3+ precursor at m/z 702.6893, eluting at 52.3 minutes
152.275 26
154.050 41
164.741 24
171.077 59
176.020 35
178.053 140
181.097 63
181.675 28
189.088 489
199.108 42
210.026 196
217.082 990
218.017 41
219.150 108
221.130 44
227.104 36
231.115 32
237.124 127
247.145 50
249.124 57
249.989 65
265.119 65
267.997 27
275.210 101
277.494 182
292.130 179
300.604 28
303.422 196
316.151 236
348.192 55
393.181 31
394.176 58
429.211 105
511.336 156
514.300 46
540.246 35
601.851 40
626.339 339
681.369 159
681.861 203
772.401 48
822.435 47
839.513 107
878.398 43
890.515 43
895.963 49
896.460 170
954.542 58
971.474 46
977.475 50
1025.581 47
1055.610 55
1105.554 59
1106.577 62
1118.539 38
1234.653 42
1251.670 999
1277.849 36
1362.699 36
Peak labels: 275.210: y2+, 511.336: y4+, 839.513: y7+, 954.542: y8+, 1025.581: y9+, 1251.670: y11+, 626.339: y11++, 822.435: y14++, 895.963: y15++, 217.082: b2+, 316.151: b3+, 1234.653: y11-NH3+, 1362.699: y12-NH3+, 681.369: y12-H2O++, 681.861: y12-NH3++, 971.474: b17-H2O++, 189.088: a2+, 199.108: int PE-CO, 219.150: int VF-CO, 221.130: int FT-CO, 227.104: int PE, 231.115: int FT-H2O, 237.124: int TY-CO, 247.145: int VF, 249.124: int FT, 265.119: int TY, 292.130: int YQ, 348.192: int VFT, 393.181: int TYQ, 540.246: int FTYQ
First choice: SEVFTYQPEADNTLHVKK
How sure: 0.99
Theoretical neutral mass: 2105.0429 Da
Precursor mass error: +1.5 ppm
Bond coverage: 9 of 17
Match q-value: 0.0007
Protein: Nucleolar protein 58 (Dvir\GJ17567, B4LRP1)
Protein positions: 424-441
Residues the ladder does not order: S1-E2, T5-Q7, P8-E9, N12-L14, H15-V16

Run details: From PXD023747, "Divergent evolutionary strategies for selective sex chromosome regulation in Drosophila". The material is from Drosophila virilis. Sample details: treatment: FLAG pull-down of MSL2vir-FLAG; extract: anti-FLAG affinity purification, on-bead tryptic digest. Enzymatic digestion was performed using trypsin. For these measurements the instrument was Q Exactive HF and fragmentation was done by HCD.